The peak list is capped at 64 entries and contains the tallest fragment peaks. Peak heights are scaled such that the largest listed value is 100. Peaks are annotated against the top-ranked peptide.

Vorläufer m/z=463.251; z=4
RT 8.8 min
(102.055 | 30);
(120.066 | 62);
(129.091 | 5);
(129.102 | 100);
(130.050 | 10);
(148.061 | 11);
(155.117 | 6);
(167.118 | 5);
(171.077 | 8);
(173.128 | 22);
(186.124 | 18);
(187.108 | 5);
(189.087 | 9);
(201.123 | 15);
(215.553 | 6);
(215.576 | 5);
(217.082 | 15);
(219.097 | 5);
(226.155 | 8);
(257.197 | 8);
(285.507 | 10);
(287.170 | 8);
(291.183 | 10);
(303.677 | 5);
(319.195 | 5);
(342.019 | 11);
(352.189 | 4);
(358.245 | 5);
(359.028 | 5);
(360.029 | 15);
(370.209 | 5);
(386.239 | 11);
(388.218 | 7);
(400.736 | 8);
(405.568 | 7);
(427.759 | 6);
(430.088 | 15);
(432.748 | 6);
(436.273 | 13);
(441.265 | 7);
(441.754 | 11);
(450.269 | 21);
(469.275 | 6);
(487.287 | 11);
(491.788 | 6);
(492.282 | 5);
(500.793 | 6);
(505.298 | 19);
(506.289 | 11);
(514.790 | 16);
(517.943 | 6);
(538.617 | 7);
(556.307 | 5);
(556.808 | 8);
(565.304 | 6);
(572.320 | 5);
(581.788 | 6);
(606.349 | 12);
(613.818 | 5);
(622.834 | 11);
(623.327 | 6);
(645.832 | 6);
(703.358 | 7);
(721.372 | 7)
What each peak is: 120.066 [y1] | 505.298 [y5] | 606.349 [y6] | 303.677 [y6++] | 721.372 [y7] | 257.197 [b2] | 129.102 [b2++] | 386.239 [b3] | 400.736 [b8++] | 450.269 [b9++] | 514.790 [b10++] | 622.834 [b12++] | 102.055 [y1-H2O] | 201.123 [y2-H2O] | 487.287 [y5-H2O] | 703.358 [y7-H2O] | 352.189 [y7-H2O++] | 441.265 [b9-H2O++] | 441.754 [b9-NH3++] | 556.307 [b11-H2O++] | 556.808 [b11-NH3++] | 613.818 [b12-H2O++] | 358.245 [a3] | 186.124 [int GK] | 189.087 [int TD-CO] | 217.082 [int TD] | 287.170 [int TGK] | 388.218 [int TGKT]
Sequence: KKEGGKATVETDTGKTVT
Estimated confidence: high, 99%
Molecular formula: C77H136N22O30
Matched intensity: 62%

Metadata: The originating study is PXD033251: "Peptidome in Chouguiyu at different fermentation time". In terms of species, the sample is from Siniperca chuatsi. The study profiles the peptidome of Chouguiyu, a traditional fermented mandarin fish, after 0, 4 and 8 days of fermentation, with three samples per time point. It aims to identify ACE inhibitory peptides, their precursor proteins, and the microbes whose proteases may form them. Keep in mind that nobody digested this sample with a protease before measuring it. Setup: Q Exactive HF, HCD.